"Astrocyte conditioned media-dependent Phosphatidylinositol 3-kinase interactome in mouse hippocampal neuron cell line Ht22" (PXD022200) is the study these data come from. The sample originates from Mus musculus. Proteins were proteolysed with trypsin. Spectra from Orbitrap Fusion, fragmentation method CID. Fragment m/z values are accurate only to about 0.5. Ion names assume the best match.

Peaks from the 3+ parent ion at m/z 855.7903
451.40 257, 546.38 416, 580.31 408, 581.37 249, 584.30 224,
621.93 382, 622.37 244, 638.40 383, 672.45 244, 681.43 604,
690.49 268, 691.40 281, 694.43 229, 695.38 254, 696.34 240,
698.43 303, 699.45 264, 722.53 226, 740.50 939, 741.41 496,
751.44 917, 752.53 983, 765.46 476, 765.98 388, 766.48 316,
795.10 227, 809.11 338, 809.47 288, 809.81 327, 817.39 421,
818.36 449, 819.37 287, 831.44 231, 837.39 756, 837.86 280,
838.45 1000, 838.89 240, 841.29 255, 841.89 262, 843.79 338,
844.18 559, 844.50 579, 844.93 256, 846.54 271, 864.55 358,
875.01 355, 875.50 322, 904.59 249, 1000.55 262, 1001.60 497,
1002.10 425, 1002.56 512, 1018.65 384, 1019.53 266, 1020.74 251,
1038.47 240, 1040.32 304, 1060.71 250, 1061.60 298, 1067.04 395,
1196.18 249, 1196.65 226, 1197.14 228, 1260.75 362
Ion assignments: 546.38 -> y5, 638.40 -> b3, 672.45 -> b10-H2O(2+), 681.43 -> b10(2+), 817.39 -> y8, 831.44 -> b12(2+), 846.54 -> b5-H2O, 864.55 -> b5, 875.01 -> b13(2+), 904.59 -> y9, 1000.55 -> y10-H2O, 1018.65 -> y10, 1019.53 -> y10 M+1, 1060.71 -> b7, 1196.18 -> b20(2+), 1260.75 -> b9
Sequence: [+304.2054]-GYLPEPVTVTWNSGTLTNGVR
Reliability: probable, 90%
Modified residues: an iTRAQ 8-plex tag on the N-terminus | Formula: C108[13C]7H181N30[15N]O35 | Error: -2.0 ppm | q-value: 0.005 | Stretches of unproven order: G1-L3, P4-E5, P6-V7, T8-V9, G14-L16, T17-V20